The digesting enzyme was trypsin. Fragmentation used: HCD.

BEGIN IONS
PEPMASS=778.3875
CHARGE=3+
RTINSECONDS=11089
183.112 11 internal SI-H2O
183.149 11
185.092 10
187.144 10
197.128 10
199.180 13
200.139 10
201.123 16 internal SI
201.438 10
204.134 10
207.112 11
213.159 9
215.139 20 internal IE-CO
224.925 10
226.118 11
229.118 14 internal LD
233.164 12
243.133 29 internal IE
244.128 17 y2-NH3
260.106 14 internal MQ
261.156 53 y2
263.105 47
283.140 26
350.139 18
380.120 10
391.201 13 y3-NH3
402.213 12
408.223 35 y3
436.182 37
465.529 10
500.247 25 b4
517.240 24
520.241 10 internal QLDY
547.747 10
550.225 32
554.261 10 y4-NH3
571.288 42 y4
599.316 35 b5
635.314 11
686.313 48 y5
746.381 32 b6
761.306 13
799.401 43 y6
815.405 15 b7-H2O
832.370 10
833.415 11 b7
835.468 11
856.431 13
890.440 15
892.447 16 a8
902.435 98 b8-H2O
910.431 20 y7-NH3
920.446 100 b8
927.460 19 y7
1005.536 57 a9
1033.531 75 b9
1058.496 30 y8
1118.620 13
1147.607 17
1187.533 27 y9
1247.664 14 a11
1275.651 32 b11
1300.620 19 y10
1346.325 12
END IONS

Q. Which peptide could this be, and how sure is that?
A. LRDDVFSSIIEMQLDYFNK (0.99)

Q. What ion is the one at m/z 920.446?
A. At m/z 920.446: b8, corresponding to the first 8 residues (LRDDVFSS), charge 1+.

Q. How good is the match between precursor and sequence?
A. Computed m/z 778.3876, giving -0.1 ppm error.

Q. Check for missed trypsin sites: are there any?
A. Count: 1. Location: after R2.